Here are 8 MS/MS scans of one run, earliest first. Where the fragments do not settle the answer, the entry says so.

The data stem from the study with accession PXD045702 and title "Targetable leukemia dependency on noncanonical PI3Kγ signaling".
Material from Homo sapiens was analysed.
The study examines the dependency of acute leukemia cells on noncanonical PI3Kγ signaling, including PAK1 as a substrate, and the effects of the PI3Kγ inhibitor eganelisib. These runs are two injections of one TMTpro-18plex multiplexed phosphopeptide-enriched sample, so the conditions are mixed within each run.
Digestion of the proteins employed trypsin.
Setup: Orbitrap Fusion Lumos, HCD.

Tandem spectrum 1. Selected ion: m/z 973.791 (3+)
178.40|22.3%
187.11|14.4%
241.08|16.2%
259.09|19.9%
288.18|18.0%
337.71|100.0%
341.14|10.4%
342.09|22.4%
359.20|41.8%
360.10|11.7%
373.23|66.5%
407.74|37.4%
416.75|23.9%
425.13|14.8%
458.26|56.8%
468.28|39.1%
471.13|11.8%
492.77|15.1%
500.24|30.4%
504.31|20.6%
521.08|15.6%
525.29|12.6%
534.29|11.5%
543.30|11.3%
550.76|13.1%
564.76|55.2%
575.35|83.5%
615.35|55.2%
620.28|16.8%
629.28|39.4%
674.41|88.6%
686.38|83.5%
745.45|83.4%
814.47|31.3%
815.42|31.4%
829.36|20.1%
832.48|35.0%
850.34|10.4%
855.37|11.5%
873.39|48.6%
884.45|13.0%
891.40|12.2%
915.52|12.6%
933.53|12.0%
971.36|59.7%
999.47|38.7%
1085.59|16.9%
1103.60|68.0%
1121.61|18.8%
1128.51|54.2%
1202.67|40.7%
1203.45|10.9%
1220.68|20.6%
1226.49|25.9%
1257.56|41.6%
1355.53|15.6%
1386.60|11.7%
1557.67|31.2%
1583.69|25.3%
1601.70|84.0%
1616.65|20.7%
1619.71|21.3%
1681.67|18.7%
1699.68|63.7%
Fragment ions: 359.20 -> y3, 971.36 -> y8, 1203.45 -> y10, 1699.68 -> y15, 850.34 -> y15++, 504.31 -> b2, 575.35 -> b3, 674.41 -> b4, 745.45 -> b5, 832.48 -> b6, 933.53 -> b7, 1121.61 -> b9, 1220.68 -> b10, 873.39 -> y8-H3PO4, 1601.70 -> y15-H3PO4, 1681.67 -> y15-H2O, 814.47 -> b6-H2O, 915.52 -> b7-H2O, 1103.60 -> b9-H2O, 1202.67 -> b10-H2O
Ranked matches:
- [+304.2071]-AQAVASTSTVPSPSQTMPSC[+57.0215]TS[+79.9663]PSR | moderate
- [+304.2071]-AQAVASTSTVPSPSQTMPSC[+57.0215]T[+79.9663]SPSR | very low
Measured neutral mass: 2918.351 Da

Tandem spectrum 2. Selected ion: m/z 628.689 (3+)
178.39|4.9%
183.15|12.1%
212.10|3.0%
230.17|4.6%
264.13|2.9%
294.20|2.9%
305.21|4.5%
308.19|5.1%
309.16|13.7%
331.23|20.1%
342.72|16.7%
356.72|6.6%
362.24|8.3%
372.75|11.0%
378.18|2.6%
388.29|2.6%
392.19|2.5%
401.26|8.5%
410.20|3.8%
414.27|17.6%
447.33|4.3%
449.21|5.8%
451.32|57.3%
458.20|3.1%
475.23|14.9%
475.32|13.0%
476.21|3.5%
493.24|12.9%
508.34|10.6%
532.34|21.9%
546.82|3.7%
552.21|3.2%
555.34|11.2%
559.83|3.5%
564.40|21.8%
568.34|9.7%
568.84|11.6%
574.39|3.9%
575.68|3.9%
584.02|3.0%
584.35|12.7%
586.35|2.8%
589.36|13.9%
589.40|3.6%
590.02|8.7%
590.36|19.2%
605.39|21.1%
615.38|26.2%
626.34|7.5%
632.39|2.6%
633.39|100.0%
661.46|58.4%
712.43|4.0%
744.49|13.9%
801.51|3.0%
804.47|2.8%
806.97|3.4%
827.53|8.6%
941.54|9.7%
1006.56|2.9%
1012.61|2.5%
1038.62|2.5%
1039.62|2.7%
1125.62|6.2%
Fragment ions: 451.32 -> y1, 564.40 -> y2, 661.46 -> y3, 331.23 -> y3++, 626.34 -> y8++, 362.24 -> b1, 475.32 -> b2, 532.34 -> b3, 633.39 -> b4, 941.54 -> b7, 744.49 -> y4-H3PO4, 372.75 -> y4-H3PO4++, 615.38 -> b4-H2O, 712.43 -> b5-H2O, 1125.62 -> b9-H3PO4, 447.33 -> a2, 605.39 -> a4, 212.10 -> internal PN, 309.16 -> internal PPN, 410.20 -> internal TPPN, 305.21 -> intact tag
Ranked matches:
- [+304.2071]-GIGTPPNTT[+79.9663]PIK[+304.2071] | very high
Modified residues: a TMTpro tag on the N-terminus, phosphorylation on T9 and a TMTpro tag on K12 | Measured neutral mass: 1883.045 Da

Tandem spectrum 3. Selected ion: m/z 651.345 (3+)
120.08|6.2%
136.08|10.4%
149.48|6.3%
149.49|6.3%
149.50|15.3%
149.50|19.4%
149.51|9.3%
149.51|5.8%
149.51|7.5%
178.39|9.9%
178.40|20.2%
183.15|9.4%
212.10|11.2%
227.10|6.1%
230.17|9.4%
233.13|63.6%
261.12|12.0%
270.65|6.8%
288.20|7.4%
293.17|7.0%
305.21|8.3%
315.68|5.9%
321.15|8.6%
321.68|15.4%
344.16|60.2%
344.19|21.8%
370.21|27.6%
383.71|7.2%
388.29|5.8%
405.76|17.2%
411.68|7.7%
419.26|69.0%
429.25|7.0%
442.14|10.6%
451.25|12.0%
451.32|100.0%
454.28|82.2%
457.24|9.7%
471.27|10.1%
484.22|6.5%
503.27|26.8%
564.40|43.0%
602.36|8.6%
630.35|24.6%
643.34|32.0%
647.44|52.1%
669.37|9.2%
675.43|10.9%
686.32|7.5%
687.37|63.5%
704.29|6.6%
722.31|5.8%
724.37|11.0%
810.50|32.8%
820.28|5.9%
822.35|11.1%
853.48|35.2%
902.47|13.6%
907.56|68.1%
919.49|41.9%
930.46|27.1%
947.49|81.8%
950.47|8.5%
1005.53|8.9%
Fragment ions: 451.32 -> y1, 564.40 -> y2, 1005.53 -> y5, 503.27 -> y5++, 419.26 -> b1, 630.35 -> b3, 687.37 -> b4, 947.49 -> b6, 647.44 -> y3-H3PO4, 810.50 -> y4-H3PO4, 405.76 -> y4-H3PO4++, 907.56 -> y5-H3PO4, 454.28 -> y5-H3PO4++, 669.37 -> b4-H2O, 930.46 -> b6-NH3, 602.36 -> a3, 919.49 -> a6, 212.10 -> internal PN, 233.13 -> internal PY-CO, 261.12 -> internal PY, 442.14 -> internal PYT[+79.9663], 136.08 -> imm. Y, 305.21 -> intact tag
Ranked matches:
- [+304.2071]-NPNGPYPYT[+79.9663]LK[+304.2071] | very high
Modified residues: a TMTpro tag on the N-terminus, phosphorylation on T9 and a TMTpro tag on K11 | Measured neutral mass: 1951.013 Da

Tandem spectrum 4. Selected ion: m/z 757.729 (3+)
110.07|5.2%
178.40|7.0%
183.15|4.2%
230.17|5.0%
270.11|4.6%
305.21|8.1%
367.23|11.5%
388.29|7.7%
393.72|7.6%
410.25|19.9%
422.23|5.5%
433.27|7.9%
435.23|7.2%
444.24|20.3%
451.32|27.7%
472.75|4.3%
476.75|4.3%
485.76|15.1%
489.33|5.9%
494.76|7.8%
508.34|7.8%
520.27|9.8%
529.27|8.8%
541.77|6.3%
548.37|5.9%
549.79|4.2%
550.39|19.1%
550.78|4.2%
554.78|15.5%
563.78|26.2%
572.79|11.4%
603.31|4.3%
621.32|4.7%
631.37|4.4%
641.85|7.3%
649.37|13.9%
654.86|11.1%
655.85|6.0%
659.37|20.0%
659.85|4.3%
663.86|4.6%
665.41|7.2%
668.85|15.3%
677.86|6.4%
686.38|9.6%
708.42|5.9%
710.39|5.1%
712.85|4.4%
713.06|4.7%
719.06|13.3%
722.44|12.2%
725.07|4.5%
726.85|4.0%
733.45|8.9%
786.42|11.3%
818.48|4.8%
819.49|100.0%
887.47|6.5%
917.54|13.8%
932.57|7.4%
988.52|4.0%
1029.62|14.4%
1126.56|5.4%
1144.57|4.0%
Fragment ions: 451.32 -> y1, 550.39 -> y2, 665.41 -> y3, 722.44 -> y4, 819.49 -> y5, 410.25 -> y5++, 932.57 -> y6, 1029.62 -> y7, 489.33 -> b2, 649.37 -> b3, 786.42 -> b4, 393.72 -> b4++, 887.47 -> b5, 444.24 -> b5++, 988.52 -> b6, 494.76 -> b6++, 726.85 -> b10++, 435.23 -> b5-H2O++, 485.76 -> b6-H2O++, 529.27 -> b7-H3PO4++, 1144.57 -> b8-H3PO4, 572.79 -> b8-H3PO4++, 621.32 -> b9-H3PO4++, 677.86 -> b10-H3PO4++, 725.07 -> parent-H3PO4+++, 270.11 -> internal PGD, 110.07 -> imm. H, 305.21 -> intact tag
Ranked matches:
- [+304.2071]-ALC[+57.0215]HTTS[+79.9663]SPLPGDVK[+304.2071] | low
- [+304.2071]-ALC[+57.0215]HTTSS[+79.9663]PLPGDVK[+304.2071] | very low
- [+304.2071]-ALC[+57.0215]HTT[+79.9663]SSPLPGDVK[+304.2071] | very low
Measured neutral mass: 2270.165 Da

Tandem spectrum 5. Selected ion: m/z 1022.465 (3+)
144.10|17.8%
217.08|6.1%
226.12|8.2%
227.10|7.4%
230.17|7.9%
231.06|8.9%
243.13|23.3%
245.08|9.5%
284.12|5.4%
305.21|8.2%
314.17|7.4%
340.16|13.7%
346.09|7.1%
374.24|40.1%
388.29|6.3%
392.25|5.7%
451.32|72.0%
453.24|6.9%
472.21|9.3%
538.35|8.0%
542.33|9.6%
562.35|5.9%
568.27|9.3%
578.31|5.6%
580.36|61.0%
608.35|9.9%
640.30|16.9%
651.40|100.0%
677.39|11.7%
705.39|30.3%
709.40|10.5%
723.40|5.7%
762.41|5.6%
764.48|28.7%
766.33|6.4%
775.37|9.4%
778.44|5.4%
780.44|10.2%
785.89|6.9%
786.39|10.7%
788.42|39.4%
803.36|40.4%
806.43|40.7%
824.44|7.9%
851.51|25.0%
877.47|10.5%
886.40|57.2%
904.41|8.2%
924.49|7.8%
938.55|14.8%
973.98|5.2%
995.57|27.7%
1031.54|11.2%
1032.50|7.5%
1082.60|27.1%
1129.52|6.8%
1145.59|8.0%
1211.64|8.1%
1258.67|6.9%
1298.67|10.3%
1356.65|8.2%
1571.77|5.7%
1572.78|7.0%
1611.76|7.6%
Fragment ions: 451.32 -> y1, 580.36 -> y2, 651.40 -> y3, 764.48 -> y4, 851.51 -> y5, 938.55 -> y6, 995.57 -> y7, 1082.60 -> y8, 1211.64 -> y9, 1298.67 -> y10, 472.21 -> b1, 640.30 -> b3, 803.36 -> b4, 904.41 -> b5, 1129.52 -> b7, 1356.65 -> b9, 562.35 -> y2-H2O, 374.24 -> y4-NH3++, 1611.76 -> y13-H3PO4, 1032.50 -> y17-H3PO4++, 542.33 -> b3-H3PO4, 705.39 -> b4-H3PO4, 806.43 -> b5-H3PO4, 886.40 -> b5-H2O, 1031.54 -> b7-H3PO4, 1145.59 -> b8-H3PO4, 1258.67 -> b9-H3PO4, 775.37 -> a4, 217.08 -> internal ES, 226.12 -> internal PQ, 314.17 -> internal IAE, 340.16 -> internal PQN, 453.24 -> internal PQNL, 568.27 -> internal PQNLD, 305.21 -> intact tag
Ranked matches:
- [+304.2071]-S[+79.9663]PAYTPQNLDS[+79.9663]ESESGSSIAEK[+304.2071] | high
- [+304.2071]-S[+79.9663]PAYTPQNLDSES[+79.9663]ESGSSIAEK[+304.2071] | very low
Modified residues: a TMTpro tag on the N-terminus, phosphorylation on S1, phosphorylation on S11 and a TMTpro tag on K22 | Measured neutral mass: 3064.373 Da

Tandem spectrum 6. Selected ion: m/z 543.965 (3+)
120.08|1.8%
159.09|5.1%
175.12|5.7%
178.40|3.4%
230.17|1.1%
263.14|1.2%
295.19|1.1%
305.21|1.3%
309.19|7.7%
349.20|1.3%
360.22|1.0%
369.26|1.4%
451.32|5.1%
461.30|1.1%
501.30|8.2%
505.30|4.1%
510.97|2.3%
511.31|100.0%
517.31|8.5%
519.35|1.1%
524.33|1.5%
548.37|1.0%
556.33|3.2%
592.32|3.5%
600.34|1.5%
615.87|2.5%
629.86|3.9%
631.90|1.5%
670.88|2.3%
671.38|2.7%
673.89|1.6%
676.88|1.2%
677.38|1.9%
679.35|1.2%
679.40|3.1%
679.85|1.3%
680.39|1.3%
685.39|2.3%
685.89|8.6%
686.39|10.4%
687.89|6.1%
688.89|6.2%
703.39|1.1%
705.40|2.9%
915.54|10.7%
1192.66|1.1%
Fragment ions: 175.12 -> y1, 592.32 -> y5, 705.40 -> y6, 915.54 -> y8, 309.19 -> b3-H3PO4++, 556.33 -> b8-H3PO4++, 629.86 -> b9-H3PO4++, 679.40 -> b10-H3PO4++, 511.31 -> parent-H3PO4+++, 120.08 -> imm. F, 305.21 -> intact tag
Ranked matches:
- [+304.2071]-S[+79.9663]SRPLLGNFVR | moderate
- [+304.2071]-SS[+79.9663]RPLLGNFVR | very low
Measured neutral mass: 1628.873 Da

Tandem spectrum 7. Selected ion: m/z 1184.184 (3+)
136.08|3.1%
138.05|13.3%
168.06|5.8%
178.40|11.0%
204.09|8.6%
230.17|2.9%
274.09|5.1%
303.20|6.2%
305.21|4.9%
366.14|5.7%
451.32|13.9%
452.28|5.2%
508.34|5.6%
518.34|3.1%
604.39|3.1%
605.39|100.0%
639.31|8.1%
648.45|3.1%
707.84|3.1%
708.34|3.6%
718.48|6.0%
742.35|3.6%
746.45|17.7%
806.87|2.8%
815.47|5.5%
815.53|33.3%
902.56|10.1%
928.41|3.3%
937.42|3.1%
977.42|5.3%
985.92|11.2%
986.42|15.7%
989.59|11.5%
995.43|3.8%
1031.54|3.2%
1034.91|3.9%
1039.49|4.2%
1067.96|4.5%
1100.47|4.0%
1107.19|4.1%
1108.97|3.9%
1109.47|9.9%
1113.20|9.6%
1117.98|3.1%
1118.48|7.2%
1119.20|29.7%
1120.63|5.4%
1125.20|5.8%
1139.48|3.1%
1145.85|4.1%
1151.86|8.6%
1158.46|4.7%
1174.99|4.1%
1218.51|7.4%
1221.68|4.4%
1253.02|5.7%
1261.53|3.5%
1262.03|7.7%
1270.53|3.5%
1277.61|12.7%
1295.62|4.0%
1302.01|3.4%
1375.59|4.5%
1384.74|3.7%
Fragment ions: 451.32 -> y1, 508.34 -> y2, 605.39 -> y3, 303.20 -> y3++, 718.48 -> y4, 815.53 -> y5, 902.56 -> y6, 989.59 -> y7, 1120.63 -> y8, 1221.68 -> y9, 1384.74 -> y10, 518.34 -> b2, 746.45 -> b4, 1375.59 -> b9, 1039.49 -> y16-H3PO4++, 815.47 -> b5-H3PO4, 1031.54 -> b7-H3PO4, 1277.61 -> b9-H3PO4, 639.31 -> b9-H3PO4++, 707.84 -> b10-H3PO4++, 1034.91 -> b15-H3PO4++, 136.08 -> imm. Y, 305.21 -> intact tag, 708.34 -> b10-H3PO4++ 13C
Ranked matches:
- [+304.2071]-GRLDS[+79.9663]SEMDHS[+79.9663]ENEDYTMSSPLPGK[+304.2071] | low
- [+304.2071]-GRLDSS[+79.9663]EMDHS[+79.9663]ENEDYTMSSPLPGK[+304.2071] | very low
Measured neutral mass: 3549.530 Da

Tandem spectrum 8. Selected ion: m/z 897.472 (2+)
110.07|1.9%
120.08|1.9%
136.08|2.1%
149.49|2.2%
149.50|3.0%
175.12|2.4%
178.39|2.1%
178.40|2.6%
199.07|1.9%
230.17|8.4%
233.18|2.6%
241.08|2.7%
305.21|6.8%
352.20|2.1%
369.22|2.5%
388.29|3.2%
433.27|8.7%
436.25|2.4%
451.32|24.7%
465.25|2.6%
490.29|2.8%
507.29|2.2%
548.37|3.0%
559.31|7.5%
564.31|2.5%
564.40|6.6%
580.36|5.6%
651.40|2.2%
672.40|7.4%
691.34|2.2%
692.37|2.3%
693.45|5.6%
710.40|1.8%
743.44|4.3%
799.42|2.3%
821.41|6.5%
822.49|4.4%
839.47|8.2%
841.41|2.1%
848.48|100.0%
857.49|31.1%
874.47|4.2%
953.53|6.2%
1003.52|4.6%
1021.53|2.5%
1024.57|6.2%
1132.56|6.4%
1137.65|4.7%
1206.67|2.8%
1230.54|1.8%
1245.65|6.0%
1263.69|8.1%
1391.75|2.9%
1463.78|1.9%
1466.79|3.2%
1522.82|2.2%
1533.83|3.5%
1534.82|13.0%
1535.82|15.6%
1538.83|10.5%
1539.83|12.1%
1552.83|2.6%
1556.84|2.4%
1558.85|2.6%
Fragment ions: 451.32 -> y1, 564.40 -> y2, 693.45 -> y3, 822.49 -> y4, 953.53 -> y5, 1024.57 -> y6, 1137.65 -> y7, 433.27 -> b1, 490.29 -> b2, 841.41 -> b5, 1230.54 -> b8, 1206.67 -> y8-H3PO4, 1263.69 -> y9-H3PO4, 559.31 -> b3-H3PO4, 672.40 -> b4-H3PO4, 743.44 -> b5-H3PO4, 874.47 -> b6-H3PO4, 1003.52 -> b7-H3PO4, 1132.56 -> b8-H3PO4, 1245.65 -> b9-H3PO4, 848.48 -> parent-H3PO4++, 305.21 -> intact tag
Ranked matches:
- [+304.2071]-QGS[+79.9663]LAMEELK[+304.2071] | very high
Modified residues: a TMTpro tag on the N-terminus, phosphorylation on S3 and a TMTpro tag on K10 | Measured neutral mass: 1792.929 Da